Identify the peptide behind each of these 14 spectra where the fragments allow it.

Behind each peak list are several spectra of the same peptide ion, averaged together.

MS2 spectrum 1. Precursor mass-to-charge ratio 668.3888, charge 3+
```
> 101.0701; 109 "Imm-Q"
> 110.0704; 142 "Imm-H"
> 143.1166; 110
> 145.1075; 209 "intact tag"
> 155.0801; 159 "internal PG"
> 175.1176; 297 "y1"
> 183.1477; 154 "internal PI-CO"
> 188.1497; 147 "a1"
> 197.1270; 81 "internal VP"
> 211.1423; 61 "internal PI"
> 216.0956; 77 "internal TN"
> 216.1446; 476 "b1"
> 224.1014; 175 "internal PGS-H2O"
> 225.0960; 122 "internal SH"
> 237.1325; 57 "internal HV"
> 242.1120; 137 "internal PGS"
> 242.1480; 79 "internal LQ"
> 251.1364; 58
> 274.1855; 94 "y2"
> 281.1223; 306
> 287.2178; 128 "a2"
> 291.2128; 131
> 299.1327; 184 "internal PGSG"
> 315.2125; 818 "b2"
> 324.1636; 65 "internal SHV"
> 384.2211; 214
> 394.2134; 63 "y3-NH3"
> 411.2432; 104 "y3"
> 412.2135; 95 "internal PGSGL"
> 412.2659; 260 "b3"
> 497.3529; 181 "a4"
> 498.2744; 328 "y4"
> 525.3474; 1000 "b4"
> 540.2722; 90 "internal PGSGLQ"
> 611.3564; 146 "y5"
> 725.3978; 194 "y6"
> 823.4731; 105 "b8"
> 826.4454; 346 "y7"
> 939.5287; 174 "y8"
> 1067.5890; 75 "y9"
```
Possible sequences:
1. [+144.1021]-AVPIPGSGLQLTNISHVR [99%]

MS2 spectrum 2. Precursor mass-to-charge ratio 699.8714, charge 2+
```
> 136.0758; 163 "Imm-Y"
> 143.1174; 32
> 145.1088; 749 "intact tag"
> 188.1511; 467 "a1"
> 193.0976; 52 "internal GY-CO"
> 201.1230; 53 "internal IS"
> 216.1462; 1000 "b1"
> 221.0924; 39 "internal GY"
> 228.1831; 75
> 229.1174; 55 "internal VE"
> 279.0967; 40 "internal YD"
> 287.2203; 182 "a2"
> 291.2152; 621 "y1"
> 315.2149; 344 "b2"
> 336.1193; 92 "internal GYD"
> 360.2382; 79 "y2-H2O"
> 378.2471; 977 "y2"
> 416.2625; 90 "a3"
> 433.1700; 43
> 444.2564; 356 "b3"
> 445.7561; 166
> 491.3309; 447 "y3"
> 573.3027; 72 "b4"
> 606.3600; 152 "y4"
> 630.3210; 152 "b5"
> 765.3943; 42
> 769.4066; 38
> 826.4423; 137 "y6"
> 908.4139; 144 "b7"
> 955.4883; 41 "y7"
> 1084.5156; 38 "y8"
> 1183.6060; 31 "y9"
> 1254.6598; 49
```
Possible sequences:
1. [+144.1021]-AVEEGYDISK[+144.1021] [99%]

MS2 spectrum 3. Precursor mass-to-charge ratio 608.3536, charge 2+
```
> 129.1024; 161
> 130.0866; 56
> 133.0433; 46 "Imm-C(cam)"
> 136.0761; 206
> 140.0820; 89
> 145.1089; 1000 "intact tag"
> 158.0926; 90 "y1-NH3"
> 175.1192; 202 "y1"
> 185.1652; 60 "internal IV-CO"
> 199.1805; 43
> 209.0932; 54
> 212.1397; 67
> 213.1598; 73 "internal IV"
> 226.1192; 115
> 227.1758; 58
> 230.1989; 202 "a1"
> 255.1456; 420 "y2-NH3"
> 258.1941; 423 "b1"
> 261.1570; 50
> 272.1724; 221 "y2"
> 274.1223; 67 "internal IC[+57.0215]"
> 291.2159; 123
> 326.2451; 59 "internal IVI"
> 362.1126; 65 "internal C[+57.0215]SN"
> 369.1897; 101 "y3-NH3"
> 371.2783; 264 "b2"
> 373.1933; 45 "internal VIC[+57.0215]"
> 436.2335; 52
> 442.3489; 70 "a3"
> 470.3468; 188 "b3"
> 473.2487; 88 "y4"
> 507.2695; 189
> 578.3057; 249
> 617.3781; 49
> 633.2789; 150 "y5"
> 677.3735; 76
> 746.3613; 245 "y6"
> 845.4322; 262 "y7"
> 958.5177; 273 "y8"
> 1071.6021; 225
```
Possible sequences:
1. [+144.1021]-IIVIC[+57.0215]SNPR [99%]

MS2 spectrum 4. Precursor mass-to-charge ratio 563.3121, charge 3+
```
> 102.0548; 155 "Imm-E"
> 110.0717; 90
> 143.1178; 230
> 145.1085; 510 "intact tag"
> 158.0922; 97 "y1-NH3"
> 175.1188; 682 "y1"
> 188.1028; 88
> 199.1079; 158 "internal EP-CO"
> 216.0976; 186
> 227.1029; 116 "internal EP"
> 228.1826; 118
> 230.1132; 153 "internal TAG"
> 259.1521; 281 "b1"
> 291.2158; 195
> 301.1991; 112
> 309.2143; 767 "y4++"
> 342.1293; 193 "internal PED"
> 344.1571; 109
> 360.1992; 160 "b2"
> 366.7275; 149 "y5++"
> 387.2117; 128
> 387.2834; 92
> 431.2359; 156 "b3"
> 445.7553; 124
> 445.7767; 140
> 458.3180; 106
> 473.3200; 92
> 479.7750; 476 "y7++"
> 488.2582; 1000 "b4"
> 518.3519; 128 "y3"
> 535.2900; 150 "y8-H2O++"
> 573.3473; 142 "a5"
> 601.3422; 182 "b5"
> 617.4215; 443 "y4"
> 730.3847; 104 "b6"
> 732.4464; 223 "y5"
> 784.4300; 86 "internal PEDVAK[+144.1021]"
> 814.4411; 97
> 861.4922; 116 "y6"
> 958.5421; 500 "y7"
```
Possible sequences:
1. [+144.1021]-NTAGIEPEDVAK[+144.1021]R [99%]

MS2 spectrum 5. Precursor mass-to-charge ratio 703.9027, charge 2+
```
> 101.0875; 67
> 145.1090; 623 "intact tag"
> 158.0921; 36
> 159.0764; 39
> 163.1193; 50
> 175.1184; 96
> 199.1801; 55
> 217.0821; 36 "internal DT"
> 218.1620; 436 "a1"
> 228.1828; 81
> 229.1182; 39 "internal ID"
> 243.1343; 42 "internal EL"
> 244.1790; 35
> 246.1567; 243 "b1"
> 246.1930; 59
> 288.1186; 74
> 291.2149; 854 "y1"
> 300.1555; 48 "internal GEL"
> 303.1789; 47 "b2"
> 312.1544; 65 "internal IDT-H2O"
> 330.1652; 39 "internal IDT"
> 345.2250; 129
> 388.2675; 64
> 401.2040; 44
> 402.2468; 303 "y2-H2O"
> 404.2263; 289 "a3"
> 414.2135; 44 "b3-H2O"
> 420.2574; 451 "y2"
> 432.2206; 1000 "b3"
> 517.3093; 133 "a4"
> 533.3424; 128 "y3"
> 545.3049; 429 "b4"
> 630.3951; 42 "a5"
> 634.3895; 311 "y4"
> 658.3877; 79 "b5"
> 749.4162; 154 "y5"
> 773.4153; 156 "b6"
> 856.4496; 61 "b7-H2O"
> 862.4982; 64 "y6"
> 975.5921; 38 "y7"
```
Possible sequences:
1. [+144.1021]-TGELIDTIEK[+144.1021] [99%]

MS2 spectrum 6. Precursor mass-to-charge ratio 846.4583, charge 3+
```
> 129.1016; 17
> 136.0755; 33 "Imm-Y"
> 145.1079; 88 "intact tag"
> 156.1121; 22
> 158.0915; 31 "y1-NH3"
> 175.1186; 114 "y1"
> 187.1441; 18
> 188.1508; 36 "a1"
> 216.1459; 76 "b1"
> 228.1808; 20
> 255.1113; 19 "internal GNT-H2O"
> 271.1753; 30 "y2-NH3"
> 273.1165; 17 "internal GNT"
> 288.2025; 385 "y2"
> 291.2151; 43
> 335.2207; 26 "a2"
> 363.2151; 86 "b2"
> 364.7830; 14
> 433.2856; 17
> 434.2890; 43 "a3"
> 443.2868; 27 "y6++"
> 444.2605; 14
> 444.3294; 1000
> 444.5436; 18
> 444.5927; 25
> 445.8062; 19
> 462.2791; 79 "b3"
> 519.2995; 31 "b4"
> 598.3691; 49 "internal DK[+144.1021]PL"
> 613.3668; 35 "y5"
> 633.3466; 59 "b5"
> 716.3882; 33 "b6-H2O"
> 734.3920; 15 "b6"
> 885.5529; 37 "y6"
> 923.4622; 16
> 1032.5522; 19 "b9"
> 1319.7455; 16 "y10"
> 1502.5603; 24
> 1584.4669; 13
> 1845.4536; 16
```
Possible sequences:
1. [+144.1021]-AFVGNTIGQAN[+0.9840]GVYDK[+144.1021]PLDLR [95%]

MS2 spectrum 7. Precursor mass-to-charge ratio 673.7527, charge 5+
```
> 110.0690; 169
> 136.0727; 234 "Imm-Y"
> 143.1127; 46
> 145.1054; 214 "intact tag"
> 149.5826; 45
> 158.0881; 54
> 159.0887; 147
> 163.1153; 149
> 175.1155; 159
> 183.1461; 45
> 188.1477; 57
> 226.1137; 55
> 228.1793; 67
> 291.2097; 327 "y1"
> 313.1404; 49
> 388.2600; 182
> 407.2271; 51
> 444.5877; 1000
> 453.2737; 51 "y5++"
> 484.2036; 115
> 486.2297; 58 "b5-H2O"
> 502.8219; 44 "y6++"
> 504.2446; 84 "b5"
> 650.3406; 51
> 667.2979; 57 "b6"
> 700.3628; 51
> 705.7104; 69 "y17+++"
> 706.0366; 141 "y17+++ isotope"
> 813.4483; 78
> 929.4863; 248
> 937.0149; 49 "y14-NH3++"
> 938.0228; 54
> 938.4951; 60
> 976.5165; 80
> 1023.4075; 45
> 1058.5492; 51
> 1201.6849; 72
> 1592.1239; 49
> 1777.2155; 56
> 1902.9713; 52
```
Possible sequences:
1. [+144.1021]-GGSTGYDNAVALPAGGRGDEEELVK[+144.1021]ENVK[+144.1021] [60%]

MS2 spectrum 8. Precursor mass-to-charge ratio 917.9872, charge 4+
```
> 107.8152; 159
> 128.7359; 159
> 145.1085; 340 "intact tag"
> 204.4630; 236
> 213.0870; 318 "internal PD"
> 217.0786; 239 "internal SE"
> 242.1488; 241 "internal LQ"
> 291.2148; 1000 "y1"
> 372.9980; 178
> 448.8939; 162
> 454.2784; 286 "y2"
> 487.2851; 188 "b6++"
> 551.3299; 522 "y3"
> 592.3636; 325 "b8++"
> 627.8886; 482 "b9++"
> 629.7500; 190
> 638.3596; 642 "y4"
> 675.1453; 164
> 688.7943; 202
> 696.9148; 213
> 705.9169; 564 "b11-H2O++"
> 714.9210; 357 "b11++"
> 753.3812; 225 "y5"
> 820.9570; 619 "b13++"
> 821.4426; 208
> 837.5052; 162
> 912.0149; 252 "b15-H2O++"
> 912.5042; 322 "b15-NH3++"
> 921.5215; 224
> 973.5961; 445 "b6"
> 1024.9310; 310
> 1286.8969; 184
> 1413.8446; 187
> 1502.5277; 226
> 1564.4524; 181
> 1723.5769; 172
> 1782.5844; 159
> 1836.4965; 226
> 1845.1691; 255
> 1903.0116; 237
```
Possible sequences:
1. [+144.1021]-VNITEK[+144.1021]PIASSPDLSVLQSEDSAFVDSPYK[+144.1021] [90%]

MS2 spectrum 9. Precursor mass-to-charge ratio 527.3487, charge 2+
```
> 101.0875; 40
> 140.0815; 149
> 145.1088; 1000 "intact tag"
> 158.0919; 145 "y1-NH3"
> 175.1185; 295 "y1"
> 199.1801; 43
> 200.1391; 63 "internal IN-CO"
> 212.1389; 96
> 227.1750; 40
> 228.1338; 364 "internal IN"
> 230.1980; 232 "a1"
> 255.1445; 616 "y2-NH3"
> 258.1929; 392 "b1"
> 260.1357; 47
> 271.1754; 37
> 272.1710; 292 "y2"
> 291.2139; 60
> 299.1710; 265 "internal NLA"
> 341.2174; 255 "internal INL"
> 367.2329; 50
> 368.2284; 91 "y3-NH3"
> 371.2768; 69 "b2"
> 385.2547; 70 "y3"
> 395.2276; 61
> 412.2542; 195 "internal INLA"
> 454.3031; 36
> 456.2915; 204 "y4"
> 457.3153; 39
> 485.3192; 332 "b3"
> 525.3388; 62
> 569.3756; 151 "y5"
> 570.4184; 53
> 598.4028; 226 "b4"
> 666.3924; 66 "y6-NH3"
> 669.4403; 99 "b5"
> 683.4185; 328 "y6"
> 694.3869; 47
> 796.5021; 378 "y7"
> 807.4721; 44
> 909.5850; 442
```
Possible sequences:
1. [+144.1021]-LINLALPR [99%]

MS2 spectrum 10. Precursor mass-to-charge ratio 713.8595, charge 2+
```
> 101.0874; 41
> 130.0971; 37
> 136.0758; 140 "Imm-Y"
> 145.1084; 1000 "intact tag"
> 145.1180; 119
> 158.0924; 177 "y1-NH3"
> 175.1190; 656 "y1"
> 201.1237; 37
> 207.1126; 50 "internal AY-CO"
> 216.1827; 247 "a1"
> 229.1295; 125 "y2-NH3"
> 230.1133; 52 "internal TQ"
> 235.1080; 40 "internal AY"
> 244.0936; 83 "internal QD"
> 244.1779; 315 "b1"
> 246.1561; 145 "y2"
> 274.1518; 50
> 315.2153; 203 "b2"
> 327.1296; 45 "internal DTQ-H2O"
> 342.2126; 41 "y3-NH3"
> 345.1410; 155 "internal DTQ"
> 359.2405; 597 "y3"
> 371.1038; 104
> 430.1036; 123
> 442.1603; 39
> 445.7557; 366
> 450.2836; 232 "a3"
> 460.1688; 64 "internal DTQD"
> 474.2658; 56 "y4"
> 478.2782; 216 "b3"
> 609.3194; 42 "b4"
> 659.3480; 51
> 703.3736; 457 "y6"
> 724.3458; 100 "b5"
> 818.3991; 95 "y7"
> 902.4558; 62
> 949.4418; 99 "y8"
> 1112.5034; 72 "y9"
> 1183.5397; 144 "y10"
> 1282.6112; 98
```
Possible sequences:
1. [+144.1021]-VAYMDTQDIAR [99%]

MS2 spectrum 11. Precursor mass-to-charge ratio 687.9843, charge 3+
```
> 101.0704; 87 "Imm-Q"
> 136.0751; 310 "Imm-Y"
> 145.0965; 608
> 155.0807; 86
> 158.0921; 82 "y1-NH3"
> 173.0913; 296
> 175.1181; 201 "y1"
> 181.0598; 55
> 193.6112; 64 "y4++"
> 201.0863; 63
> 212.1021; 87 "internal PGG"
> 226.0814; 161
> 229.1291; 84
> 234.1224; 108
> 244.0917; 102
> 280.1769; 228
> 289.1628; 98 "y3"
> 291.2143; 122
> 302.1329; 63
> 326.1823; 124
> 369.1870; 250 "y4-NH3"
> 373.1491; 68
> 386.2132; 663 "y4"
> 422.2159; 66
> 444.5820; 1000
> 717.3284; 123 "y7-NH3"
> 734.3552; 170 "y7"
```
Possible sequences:
1. [+144.1021]-TAENFANYTGDQGYPGGR [60%]

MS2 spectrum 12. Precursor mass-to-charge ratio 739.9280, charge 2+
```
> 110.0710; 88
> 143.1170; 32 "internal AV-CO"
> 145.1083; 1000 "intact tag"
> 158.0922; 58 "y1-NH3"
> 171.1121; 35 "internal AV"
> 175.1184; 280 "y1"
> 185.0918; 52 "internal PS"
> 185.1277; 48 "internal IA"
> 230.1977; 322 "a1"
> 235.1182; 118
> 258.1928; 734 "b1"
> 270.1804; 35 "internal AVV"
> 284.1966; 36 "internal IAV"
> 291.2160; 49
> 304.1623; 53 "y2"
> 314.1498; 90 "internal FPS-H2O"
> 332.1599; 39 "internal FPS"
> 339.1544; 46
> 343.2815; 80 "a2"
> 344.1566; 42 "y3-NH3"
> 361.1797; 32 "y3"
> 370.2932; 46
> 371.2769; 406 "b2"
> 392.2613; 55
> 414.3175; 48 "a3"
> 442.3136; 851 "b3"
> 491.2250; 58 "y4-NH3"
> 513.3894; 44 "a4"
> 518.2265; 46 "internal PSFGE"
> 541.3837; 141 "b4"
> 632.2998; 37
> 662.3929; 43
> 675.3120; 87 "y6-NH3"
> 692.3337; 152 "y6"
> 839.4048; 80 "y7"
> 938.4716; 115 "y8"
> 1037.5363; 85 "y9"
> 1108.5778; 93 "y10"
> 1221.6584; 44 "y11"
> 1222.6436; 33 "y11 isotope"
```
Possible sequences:
1. [+144.1021]-LIAVVFPSFGER [99%]

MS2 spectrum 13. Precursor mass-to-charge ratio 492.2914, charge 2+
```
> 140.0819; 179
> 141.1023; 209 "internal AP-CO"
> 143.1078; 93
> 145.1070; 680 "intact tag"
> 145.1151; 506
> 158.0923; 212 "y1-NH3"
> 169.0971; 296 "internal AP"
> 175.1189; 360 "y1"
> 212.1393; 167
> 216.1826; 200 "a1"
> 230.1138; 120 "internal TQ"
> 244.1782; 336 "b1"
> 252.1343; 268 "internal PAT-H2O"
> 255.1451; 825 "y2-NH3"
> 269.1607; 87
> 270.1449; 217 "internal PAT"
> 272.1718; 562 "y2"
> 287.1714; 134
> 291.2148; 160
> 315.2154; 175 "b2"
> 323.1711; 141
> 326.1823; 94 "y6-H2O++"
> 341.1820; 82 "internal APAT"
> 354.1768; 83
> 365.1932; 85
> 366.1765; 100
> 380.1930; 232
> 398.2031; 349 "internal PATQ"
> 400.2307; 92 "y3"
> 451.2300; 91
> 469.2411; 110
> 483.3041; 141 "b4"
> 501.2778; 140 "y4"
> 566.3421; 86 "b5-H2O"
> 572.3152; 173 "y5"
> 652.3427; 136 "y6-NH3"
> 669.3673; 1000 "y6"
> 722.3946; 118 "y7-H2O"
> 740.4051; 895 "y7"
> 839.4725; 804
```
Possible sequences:
1. [+144.1021]-VAPATQPR [99%]

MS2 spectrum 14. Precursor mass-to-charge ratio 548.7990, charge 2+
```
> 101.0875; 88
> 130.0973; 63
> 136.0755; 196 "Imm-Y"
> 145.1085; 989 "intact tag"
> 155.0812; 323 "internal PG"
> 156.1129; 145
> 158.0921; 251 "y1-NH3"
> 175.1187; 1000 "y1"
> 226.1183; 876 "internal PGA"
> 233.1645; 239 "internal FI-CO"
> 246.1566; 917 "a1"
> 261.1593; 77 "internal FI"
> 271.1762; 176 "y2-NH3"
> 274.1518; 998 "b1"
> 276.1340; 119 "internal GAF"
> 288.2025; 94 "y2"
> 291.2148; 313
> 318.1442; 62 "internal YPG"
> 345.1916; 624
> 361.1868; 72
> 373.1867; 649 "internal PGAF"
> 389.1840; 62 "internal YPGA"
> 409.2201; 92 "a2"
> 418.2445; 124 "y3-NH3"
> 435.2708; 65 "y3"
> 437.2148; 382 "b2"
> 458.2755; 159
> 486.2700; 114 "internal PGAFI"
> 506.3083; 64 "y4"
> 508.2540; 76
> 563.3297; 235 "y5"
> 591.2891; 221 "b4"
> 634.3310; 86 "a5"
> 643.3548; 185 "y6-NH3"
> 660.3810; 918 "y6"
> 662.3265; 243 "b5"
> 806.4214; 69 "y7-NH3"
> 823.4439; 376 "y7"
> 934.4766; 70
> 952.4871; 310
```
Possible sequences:
1. [+144.1021]-EYPGAFIR [99%]

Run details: The sample is from Arabidopsis thaliana. Fragmentation mode: HCD.